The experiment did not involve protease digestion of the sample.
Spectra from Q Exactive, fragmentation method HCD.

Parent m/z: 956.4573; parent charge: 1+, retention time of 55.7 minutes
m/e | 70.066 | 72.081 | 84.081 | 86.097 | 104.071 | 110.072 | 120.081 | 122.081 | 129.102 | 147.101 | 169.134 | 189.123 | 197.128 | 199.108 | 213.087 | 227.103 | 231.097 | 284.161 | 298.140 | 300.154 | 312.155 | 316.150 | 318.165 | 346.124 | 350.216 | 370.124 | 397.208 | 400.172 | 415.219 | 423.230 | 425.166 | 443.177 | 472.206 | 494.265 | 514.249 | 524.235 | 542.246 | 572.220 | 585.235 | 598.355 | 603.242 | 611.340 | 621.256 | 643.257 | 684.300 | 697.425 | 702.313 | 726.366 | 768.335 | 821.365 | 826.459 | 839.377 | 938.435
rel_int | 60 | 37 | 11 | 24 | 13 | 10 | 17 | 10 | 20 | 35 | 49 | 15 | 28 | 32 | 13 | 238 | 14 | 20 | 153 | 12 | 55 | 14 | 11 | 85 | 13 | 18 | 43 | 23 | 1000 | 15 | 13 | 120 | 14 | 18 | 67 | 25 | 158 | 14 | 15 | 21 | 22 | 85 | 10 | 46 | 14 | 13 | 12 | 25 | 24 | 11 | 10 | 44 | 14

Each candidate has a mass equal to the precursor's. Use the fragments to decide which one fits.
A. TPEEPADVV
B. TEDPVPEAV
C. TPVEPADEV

Best fit: B

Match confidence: confident
Ion assignments: imm. P (70.066) | imm. V (72.081) | PV-CO internal (169.134) | y2 (189.123) | PV internal (197.128) | PE-CO internal (199.108) | DP internal (213.087) | PE internal (227.103) | b2 (231.097) | PEA internal (298.140) | y3-H2O (300.154) | DPV internal (312.155) | y3 (318.165) | b3 (346.124) | y4-H2O (397.208) | y4 (415.219) | b4-H2O (425.166) | b4 (443.177) | a5 (514.249) | b5-H2O (524.235) | b5 (542.246) | y6 (611.340) | y7 (726.366) | b7 (768.335) | b8-H2O (821.365) | b8 (839.377)